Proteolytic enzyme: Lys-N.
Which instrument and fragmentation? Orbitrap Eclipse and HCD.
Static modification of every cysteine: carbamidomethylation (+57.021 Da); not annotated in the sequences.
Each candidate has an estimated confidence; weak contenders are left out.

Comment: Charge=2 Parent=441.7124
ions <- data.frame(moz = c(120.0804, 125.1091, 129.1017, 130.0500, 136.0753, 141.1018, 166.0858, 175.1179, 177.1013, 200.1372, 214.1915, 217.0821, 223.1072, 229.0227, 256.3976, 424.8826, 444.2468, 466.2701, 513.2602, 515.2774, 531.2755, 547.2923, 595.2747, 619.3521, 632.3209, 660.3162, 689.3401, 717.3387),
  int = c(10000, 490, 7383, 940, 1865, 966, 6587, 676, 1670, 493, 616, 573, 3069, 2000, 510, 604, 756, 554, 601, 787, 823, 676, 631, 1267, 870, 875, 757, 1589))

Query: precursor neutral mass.
881.410 Da; that is (m/z − 1.00728) times 2.

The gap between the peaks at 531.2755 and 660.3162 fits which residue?
Gap of 129.0407 observed, consistent with residue mass 129.0426 for glutamate (E).

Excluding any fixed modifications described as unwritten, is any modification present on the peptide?
Modifications to report: none.

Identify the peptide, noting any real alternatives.
KISDSEGF
Confidence in the match: 99%

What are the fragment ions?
[(166.09, "y1"), (223.11, "y2"), (444.25, "b4"), (531.28, "b5"), (660.32, "b6"), (717.34, "b7"), (513.26, "b5-H2O"), (214.19, "a2"), (632.32, "a6"), (689.34, "a7"), (217.08, "int. SE"), (120.08, "imm F")]

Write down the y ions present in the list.
y1 and y2.